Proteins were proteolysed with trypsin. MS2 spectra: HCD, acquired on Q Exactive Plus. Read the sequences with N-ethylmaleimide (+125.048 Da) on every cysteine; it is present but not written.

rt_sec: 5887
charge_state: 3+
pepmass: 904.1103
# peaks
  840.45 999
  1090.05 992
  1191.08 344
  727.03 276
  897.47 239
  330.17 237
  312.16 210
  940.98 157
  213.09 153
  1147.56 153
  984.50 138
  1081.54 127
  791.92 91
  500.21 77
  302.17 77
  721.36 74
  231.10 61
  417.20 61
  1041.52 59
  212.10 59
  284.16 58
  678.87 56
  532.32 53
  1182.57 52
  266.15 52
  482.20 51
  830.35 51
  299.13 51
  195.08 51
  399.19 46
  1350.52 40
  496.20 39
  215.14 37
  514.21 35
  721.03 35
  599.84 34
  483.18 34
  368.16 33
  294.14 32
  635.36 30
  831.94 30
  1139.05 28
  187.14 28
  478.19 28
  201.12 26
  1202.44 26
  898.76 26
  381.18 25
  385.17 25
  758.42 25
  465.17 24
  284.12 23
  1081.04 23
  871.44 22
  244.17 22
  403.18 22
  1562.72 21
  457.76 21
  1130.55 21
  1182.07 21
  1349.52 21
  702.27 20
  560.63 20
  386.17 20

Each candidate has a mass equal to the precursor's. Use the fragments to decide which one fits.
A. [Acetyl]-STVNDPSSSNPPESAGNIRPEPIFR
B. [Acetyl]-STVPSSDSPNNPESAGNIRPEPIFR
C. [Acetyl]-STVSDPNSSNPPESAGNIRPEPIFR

Option C: [Acetyl]-STVSDPNSSNPPESAGNIRPEPIFR. A count of matched b and y ions gives 15 for A, 10 for B and 19 for C.

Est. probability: 99%
Assigned peaks: 201.12 = int TV, 212.10 = int PN, 213.09 = b2-H2O, 231.10 = b2, 299.13 = int PNS, 302.17 = a3, 312.16 = b3-H2O, 330.17 = b3, 385.17 = int PESA, 386.17 = int PNSS, 399.19 = b4-H2O, 403.18 = int TVSD, 417.20 = b4, 457.76 = y7++, 500.21 = int PNSSN, 514.21 = b5-H2O, 532.32 = y4, 599.84 = y10++, 635.36 = y11++, 678.87 = y12++, 758.42 = y6, 791.92 = y14++, 830.35 = b8, 831.94 = y15-NH3++, 840.45 = y15++, 897.47 = y16++, 940.98 = y17++, 984.50 = y18++, 1041.52 = y19++, 1081.04 = y20-H2O++, 1081.54 = y20-NH3++, 1090.05 = y20++, 1139.05 = y21-NH3++, 1147.56 = y21++, 1182.07 = y22-H2O++, 1182.57 = y22-NH3++, 1191.08 = y22++